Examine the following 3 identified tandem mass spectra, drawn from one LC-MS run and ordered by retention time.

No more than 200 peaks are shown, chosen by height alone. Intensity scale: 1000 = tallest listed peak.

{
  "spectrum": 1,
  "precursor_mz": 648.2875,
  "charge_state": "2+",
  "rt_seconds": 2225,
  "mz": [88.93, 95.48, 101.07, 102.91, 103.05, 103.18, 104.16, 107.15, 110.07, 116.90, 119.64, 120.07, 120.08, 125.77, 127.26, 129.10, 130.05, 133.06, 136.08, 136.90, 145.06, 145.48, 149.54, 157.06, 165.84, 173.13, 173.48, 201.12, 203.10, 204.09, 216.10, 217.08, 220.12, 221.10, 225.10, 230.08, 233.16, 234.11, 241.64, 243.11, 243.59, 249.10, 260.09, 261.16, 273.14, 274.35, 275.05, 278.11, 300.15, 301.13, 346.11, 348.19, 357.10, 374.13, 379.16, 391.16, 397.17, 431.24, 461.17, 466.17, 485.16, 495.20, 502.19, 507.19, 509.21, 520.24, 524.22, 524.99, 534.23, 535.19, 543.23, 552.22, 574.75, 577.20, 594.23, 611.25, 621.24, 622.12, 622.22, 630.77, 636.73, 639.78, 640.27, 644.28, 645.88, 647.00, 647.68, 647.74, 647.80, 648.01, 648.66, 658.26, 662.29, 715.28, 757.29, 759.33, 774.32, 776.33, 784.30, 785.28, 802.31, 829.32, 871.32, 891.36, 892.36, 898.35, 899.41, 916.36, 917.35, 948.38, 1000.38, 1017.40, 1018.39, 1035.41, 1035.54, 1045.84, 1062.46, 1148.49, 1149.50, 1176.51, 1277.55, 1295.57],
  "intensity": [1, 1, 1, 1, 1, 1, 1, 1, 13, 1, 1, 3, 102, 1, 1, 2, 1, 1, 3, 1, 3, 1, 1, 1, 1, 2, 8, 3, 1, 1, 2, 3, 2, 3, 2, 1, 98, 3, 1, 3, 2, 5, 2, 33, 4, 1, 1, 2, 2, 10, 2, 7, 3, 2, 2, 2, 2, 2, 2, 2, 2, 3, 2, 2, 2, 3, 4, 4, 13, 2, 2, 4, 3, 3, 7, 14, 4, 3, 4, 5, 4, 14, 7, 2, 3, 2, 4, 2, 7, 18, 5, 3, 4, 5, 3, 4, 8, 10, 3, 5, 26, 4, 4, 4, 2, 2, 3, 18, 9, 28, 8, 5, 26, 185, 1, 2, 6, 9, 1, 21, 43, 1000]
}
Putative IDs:
1. FLSGDNQHYNT | highly likely
PTMs: none; Precursor error: +2.0 ppm; Bond coverage: 10 of 10; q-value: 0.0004
Marked peaks:
101.07 → Imm-Q
110.07 → Imm-H
120.07 → y1
120.08 → Imm-F
136.08 → Imm-Y
216.10 → y2-H2O
217.08 → y2-NH3
233.16 → a2
234.11 → y2
260.09 → SGD internal
261.16 → b2
348.19 → b3
374.13 → SGDN internal
379.16 → y3-H2O
495.20 → DNQH internal
509.21 → y9-H2O++
520.24 → b5
534.23 → y4
543.23 → NQHY internal
574.75 → y10++
639.78 → parent-NH3++
644.28 → y5-H2O
662.29 → y5
776.33 → y6
891.36 → y7
892.36 → y7 13C
899.41 → b8
948.38 → y8
1017.40 → y9-H2O
1018.39 → y9-NH3
1035.41 → y9
1062.46 → b9
1148.49 → y10
1149.50 → y10 13C
1176.51 → b10
1295.57 → parent

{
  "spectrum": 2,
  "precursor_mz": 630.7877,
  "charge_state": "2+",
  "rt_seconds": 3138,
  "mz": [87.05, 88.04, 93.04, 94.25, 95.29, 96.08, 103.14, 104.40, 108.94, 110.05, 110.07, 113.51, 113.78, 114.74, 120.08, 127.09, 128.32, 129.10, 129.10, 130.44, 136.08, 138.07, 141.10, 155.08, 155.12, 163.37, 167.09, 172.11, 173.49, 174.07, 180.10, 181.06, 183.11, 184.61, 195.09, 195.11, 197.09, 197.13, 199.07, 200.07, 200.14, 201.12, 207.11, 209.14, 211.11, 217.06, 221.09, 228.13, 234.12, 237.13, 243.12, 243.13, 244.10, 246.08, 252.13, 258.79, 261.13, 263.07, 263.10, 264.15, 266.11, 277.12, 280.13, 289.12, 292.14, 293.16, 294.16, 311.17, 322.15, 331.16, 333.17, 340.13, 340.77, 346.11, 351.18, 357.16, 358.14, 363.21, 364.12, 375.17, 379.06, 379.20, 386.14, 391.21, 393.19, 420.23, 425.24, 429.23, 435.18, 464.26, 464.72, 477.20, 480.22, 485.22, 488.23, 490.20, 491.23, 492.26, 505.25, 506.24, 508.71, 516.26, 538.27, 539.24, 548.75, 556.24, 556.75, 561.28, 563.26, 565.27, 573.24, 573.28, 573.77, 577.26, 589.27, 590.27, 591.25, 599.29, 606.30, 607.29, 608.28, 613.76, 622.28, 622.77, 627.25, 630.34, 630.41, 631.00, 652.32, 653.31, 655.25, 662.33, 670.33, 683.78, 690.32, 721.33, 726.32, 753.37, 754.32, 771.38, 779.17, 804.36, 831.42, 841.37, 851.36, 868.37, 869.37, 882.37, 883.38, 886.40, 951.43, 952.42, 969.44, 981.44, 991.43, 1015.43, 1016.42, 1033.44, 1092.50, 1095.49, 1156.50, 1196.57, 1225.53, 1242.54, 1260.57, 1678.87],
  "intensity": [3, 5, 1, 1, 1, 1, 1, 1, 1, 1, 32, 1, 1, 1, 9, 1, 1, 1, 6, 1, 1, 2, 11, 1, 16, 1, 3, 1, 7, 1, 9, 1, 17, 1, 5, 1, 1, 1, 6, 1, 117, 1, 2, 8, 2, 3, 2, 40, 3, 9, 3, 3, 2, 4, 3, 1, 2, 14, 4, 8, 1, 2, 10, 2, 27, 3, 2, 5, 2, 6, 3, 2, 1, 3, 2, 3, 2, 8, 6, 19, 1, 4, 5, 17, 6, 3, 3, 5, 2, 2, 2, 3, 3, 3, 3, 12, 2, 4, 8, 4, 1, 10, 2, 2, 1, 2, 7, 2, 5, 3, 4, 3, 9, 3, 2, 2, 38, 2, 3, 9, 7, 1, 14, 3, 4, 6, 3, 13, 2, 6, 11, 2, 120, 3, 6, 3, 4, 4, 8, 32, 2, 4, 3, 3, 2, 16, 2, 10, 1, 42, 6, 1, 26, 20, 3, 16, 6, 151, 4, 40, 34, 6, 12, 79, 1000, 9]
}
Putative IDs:
1. NIM[Oxidation]DTPGHVNF | almost certain
PTMs: oxidation on M3; Precursor error: +0.3 ppm; Bond coverage: 10 of 10; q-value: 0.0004
Marked peaks:
87.05 → a1
88.04 → Imm-D
110.07 → Imm-H
120.08 → Imm-F
200.14 → a2
211.11 → b2-NH3
228.13 → b2
263.10 → y2-NH3
280.13 → y2
292.14 → PGH internal
294.16 → GHV internal
311.17 → b3-CH4SO
346.11 → M[Oxidation]DT-H2O internal
351.18 → HVN internal
357.16 → b3-H2O
358.14 → b3-NH3
364.12 → M[Oxidation]DT internal
375.17 → b3
379.20 → y3
391.21 → PGHV internal
393.19 → TPGH internal
477.20 → IM[Oxidation]DT internal
490.20 → b4
491.23 → b9++
505.25 → PGHVN internal
508.71 → y9-NH3++
516.26 → y4
539.24 → b10-H2O++
573.24 → b5-H2O
573.28 → y5
573.77 → y10++
591.25 → b5
622.28 → parent-NH3++
622.77 → parent-NH3++ 13C
653.31 → y6-NH3
670.33 → y6
753.37 → y7-H2O
771.38 → y7
882.37 → b8
883.38 → b8 13C
886.40 → y8
969.44 → y9-CH4SO
981.44 → b9
1015.43 → y9-H2O
1016.42 → y9-NH3
1033.44 → y9
1095.49 → b10
1260.57 → parent

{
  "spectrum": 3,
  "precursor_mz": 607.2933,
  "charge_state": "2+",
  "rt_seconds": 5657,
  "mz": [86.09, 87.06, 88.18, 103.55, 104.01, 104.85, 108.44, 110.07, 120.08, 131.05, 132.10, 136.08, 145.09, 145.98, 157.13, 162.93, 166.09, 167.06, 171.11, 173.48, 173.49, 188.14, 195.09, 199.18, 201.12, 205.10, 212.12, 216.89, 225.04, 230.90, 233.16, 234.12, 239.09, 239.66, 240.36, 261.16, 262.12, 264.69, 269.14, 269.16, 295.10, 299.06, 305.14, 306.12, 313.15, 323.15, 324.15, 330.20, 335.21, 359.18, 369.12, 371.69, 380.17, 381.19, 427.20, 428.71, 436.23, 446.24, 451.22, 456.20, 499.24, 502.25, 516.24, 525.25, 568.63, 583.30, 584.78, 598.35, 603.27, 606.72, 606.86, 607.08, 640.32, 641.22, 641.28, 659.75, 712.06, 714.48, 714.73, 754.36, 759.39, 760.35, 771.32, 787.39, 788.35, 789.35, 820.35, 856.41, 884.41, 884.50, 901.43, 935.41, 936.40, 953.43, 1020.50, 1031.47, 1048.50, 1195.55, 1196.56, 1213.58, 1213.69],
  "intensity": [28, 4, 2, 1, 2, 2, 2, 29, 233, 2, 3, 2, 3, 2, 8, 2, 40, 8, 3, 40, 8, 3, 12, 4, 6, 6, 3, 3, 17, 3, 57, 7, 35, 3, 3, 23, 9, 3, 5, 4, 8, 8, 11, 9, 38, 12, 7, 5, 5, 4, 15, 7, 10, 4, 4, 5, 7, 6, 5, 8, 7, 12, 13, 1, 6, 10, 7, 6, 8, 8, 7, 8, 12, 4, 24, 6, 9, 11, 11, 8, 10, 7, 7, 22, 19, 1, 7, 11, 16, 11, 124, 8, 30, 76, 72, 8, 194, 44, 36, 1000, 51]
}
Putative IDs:
1. FLGQHGFNFF | almost certain
PTMs: none; Precursor error: +0.3 ppm; Bond coverage: 7 of 9; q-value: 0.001
Marked peaks:
86.09 → Imm-L/I
87.06 → Imm-N
110.07 → Imm-H
120.08 → Imm-F
166.09 → y1
233.16 → a2
261.16 → b2
313.15 → y2
323.15 → GQH internal
380.17 → GQHG internal
427.20 → y3
436.23 → LGQH internal
446.24 → b4
451.22 → b8++
456.20 → HGFN internal
516.24 → b9-NH3++
583.30 → b5
640.32 → b6
759.39 → a7
787.39 → b7
884.41 → b8-NH3
901.43 → b8
936.40 → y8-NH3
953.43 → y8
1031.47 → b9-NH3
1048.50 → b9
1213.58 → parent

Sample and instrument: The sample was taken from Homo sapiens. The samples were not digested with a protease. Spectrometer: Orbitrap Fusion.